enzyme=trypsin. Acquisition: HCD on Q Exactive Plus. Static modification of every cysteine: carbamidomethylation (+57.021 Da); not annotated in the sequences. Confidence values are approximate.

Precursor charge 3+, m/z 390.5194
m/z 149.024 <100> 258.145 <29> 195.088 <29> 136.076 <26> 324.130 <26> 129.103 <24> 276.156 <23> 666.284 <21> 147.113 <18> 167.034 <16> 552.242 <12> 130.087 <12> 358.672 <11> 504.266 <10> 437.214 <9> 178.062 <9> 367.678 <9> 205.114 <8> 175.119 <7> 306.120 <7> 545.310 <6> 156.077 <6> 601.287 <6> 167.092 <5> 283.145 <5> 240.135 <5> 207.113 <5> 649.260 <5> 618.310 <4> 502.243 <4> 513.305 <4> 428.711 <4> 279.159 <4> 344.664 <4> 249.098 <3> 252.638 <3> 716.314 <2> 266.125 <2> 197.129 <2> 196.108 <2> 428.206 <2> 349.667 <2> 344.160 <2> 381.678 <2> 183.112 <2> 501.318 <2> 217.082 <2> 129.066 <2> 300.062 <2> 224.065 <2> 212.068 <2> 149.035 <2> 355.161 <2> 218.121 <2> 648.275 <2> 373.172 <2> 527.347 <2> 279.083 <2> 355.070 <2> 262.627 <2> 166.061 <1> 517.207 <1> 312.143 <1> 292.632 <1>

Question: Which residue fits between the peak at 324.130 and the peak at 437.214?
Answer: Peak-to-peak difference 113.084; matches leucine or isoleucine (L/I), residue mass 113.084.

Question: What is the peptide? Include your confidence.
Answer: GHELDNLDEK 99%

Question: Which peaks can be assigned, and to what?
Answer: 147.113: y1; 276.156: y2; 504.266: y4; 252.638: y4^2+; 618.310: y5; 195.088: b2; 324.130: b3; 437.214: b4; 552.242: b5; 666.284: b6; 129.103: y1-H2O; 130.087: y1-NH3; 258.145: y2-H2O; 373.172: y3-H2O; 601.287: y5-NH3; 716.314: y6-NH3; 306.120: b3-H2O; 648.275: b6-H2O; 649.260: b6-NH3; 381.678: b7-NH3^2+; 167.092: a2